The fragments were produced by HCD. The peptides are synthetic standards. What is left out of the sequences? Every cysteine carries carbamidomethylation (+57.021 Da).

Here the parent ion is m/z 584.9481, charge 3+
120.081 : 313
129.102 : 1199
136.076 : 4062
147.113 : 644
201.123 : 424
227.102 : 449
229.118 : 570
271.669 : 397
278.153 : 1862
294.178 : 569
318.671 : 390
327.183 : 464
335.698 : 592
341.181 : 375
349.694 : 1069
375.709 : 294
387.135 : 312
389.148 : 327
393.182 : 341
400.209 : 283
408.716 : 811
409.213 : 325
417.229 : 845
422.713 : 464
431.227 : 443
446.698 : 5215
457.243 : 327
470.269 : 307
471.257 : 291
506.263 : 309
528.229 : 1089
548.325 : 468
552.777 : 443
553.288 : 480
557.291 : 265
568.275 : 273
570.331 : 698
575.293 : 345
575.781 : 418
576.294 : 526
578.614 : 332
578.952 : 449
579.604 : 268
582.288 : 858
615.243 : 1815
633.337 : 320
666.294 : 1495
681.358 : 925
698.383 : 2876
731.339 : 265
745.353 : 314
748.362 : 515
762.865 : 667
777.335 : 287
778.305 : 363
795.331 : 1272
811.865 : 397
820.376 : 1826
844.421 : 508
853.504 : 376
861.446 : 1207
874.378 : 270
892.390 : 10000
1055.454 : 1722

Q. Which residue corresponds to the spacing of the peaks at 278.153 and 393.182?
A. The separation is 115.029, consistent with aspartate (D) at residue mass 115.027.

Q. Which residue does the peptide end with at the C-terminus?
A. K (lysine).

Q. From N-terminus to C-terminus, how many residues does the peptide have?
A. The peptide is 14 residues long.

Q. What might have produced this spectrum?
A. IDKNVQYPECLDMK
Conf.: high

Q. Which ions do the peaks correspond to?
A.
y1-H2O 129.102
immonium Y 136.076
y1 147.113
a2 201.123
PE internal 227.102
b2 229.118
y2 278.153
b6-NH3^2 341.181
b6^2 349.694
PEC internal 387.135
CLD internal 389.148
y3 393.182
b7-NH3^2 422.713
b7^2 431.227
y7^2 446.698
DKNV internal 457.243
KNVQ internal 470.269
b4 471.257
y4 506.263
y8^2 528.229
PECLD internal 615.243
y5 666.294
b6-NH3 681.358
b6 698.383
y12^2 762.865
y6-NH3 778.305
y6 795.331
y13-NH3^2 811.865
y13^2 820.376
b7-NH3 844.421
b7 861.446
y7-H2O 874.378
y7 892.390
y8 1055.454

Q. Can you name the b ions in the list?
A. b2, b4, b6 and b7.

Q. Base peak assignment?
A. mz=892.390; ion=y7; description=the last 7 residues (PECLDMK), charge 1+